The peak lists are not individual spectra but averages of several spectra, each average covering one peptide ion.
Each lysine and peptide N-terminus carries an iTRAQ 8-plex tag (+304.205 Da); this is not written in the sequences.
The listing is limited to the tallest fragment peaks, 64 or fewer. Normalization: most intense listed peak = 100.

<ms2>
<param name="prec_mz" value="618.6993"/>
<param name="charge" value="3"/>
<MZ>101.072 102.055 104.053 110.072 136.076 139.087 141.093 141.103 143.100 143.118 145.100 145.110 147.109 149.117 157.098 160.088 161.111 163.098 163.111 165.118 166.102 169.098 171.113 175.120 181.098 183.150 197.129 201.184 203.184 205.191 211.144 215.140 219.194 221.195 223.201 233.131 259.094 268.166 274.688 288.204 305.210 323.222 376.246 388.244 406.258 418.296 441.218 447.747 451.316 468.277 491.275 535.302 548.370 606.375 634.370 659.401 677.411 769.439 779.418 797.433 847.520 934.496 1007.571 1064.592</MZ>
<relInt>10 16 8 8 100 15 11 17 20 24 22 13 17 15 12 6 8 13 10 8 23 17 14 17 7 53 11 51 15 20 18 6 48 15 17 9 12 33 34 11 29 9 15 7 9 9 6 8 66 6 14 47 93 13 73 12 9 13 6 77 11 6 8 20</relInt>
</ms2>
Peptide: TEVYPIGIEPK
How sure: 0.99
Modifications: only the fixed ones; Share of listed intensity explained: 58%; From protein: Trehalose-6-phosphate synthase (otsA, P31677)
Peak assignments: [(451.316, "y1"), (548.370, "y2"), (274.688, "y2^2"), (677.411, "y3"), (847.520, "y5"), (406.258, "b1"), (535.302, "b2"), (634.370, "b3"), (797.433, "b4"), (1007.571, "b6"), (1064.592, "b7"), (659.401, "y3-H2O"), (779.418, "b4-H2O"), (606.375, "a3"), (769.439, "a4"), (143.118, "int IG-CO"), (171.113, "int IG"), (183.150, "int PI-CO"), (211.144, "int PI"), (268.166, "int PIG"), (102.055, "E immonium"), (136.076, "Y immonium"), (305.210, "tag ion")]

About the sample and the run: Species of origin: Escherichia coli. Fragmentation used: HCD.